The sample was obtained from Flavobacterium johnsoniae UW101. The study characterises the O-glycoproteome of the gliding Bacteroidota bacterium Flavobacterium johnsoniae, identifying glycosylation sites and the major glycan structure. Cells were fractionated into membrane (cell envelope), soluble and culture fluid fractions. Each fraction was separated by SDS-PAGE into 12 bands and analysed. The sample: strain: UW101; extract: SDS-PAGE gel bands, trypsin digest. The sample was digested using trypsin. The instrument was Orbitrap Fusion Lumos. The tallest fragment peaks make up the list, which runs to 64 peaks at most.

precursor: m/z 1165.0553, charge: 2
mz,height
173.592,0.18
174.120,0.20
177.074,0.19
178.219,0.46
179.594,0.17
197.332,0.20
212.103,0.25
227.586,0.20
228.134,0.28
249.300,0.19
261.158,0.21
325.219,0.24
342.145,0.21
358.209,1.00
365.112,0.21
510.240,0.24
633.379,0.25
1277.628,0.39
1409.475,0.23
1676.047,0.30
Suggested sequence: GIM[Oxidation]GYTNWLNNWTEFKPNK
Reliability: 60%
Next best: none close
Annotation: 261.158 y2 | 358.209 y3 | 633.379 y5 | 1277.628 y10